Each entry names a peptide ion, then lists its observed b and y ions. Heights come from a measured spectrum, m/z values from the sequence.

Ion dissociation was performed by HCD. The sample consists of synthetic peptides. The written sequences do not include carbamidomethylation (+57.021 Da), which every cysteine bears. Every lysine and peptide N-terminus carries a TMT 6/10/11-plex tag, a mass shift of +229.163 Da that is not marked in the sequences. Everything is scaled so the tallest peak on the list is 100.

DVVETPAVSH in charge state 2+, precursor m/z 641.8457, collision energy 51
156.077 100 y1
243.109 23 y2
342.177 1 y3
345.197 83 b1
444.266 60 b2
543.334 34 b3
672.377 29 b4
773.424 8 b5

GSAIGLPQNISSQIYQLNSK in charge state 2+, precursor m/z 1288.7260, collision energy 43
287.192 10 b1
374.224 37 b2
376.276 17 y1
445.261 76 b3
463.308 19 y2
558.345 44 b4
577.351 18 y3
615.366 100 b5
690.435 12 y4
728.450 37 b6
818.493 6 y5
953.562 3 b8
981.557 9 y6
1067.605 3 b9
1094.641 2 y7
1396.763 2 y10

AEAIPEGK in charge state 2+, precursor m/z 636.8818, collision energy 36
301.207 12 b1
376.276 6 y1
430.250 21 b2
433.297 19 y2
501.287 57 b3
562.340 2 y3
614.371 57 b4
659.393 100 y4
772.477 10 y5
840.466 6 b6
843.514 9 y6
972.556 7 y7

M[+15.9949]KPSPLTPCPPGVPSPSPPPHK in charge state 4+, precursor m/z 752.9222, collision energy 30
257.171 2 y2++
305.697 8 y3++
354.224 23 y4++
376.276 8 y1
402.750 100 y5++
494.793 17 y7++
508.291 8 y13+++
513.335 4 y2
538.309 4 y8++
564.846 8 b6++
586.835 38 y9++
610.387 21 y3
615.370 31 b7++
707.440 25 y4
713.406 4 y12++
743.912 54 b9++
761.933 19 y13++
804.493 23 y5
869.475 23 b12++
890.474 4 y15++
918.548 4 b4
919.009 52 b13++
988.578 10 y7
1011.052 6 b15++
1075.610 4 y8
1103.094 6 b17++
1128.685 2 b6
1172.662 21 y9
1229.733 17 b7
1486.816 8 b9

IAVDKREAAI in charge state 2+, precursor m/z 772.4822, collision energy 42
132.102 2 y1
203.139 3 y2
343.254 55 b1
414.291 47 b2
458.793 64 y6++
493.326 2 b5++
513.360 19 b3
559.320 10 y5
565.840 2 y8++
571.377 8 b6++
601.359 4 y9++
628.387 73 b4
635.898 8 b7++
671.416 11 b8++
706.935 9 b9++
916.578 100 y6
1031.605 7 y7
1130.673 9 y8
1201.710 26 y9

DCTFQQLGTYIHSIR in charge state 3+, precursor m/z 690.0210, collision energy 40
175.119 35 y1
256.651 12 y4++
288.203 9 y2
313.193 3 y5++
345.197 28 b1
375.235 22 y3
445.248 1 y7++
505.228 33 b2
512.294 31 y4
606.275 100 b3
625.378 20 y5
753.344 50 b4
788.441 16 y6
881.402 34 b5
889.489 11 y7
946.510 55 y8
1009.461 15 b6
1059.595 19 y9
1179.567 2 b8
1187.653 5 y10

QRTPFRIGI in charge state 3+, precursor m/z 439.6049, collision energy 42
120.081 18 imm(F)
132.102 36 y1
189.123 35 y2
257.669 71 b2++
302.207 6 y3
308.192 44 b3++
351.719 15 y6++
356.719 4 b4++
358.229 98 b1
402.242 92 y7++
430.253 48 b5++
458.309 17 y4
508.304 5 b6++
605.377 57 y5
615.378 6 b3
702.430 100 y6
803.477 15 y7
859.499 6 b5